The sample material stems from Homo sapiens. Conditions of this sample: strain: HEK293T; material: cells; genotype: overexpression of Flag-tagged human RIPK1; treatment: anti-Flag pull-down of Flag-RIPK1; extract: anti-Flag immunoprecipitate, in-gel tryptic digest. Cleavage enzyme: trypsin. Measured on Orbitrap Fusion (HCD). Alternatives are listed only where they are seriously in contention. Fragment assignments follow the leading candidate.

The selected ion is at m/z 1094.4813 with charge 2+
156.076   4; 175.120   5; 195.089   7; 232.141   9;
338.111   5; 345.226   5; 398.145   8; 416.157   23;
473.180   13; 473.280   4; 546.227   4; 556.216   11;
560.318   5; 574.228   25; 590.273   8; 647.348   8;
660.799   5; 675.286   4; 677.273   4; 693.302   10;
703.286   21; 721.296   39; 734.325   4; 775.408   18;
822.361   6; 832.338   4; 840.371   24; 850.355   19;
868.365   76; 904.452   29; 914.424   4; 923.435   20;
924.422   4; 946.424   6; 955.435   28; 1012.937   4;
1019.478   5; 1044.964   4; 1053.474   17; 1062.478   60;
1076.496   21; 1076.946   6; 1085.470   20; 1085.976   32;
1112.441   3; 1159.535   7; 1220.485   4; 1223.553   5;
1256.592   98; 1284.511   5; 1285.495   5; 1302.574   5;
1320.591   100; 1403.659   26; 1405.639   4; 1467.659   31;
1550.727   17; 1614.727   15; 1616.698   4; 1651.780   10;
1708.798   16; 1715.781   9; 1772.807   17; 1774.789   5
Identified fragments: 175.12 -> y1, 232.14 -> y2, 345.23 -> y3, 473.28 -> y4, 560.32 -> y5, 647.35 -> y6, 775.41 -> y8, 904.45 -> y9, 1019.48 -> y10, 1076.50 -> y11, 1320.59 -> y13, 660.80 -> y13 2+, 1467.66 -> y14, 1614.73 -> y15, 1715.78 -> y16, 1772.81 -> y17, 955.44 -> y18 2+, 1012.94 -> y19 2+, 416.16 -> b3, 473.18 -> b4, 574.23 -> b5, 721.30 -> b6, 868.37 -> b7, 1284.51 -> b11, 1159.54 -> y12-CH4SO, 1256.59 -> y13-CH4SO, 1302.57 -> y13-H2O, 1403.66 -> y14-CH4SO, 1550.73 -> y15-CH4SO, 1651.78 -> y16-CH4SO, 1708.80 -> y17-CH4SO, 923.44 -> y18-CH4SO 2+, 946.42 -> y18-H2O 2+, 398.15 -> b3-H2O, 556.22 -> b5-H2O, 703.29 -> b6-H2O, 850.36 -> b7-H2O, 693.30 -> a6, 840.37 -> a7, 1062.48 -> p-CH4SO 2+, 1085.47 -> p-H2O 2+, 195.09 -> HG internal, 1085.98 -> p-H2O 2+ isotope
Best match: YDHGTFFPM(+15.99)GDEGASSQIGR
Reliability: confident
Other possibilities: none
Modified residues: oxidation on M9
Monoisotopic mass: 2186.9327 Da
Precursor error: +7.0 ppm
Share of listed intensity explained: 90%
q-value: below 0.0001
Protein: Protein deacetylase HDAC6 (HDAC6, Q9UBN7)
Residues: 674-693
Order taken from the database: P8-M9, G13-A14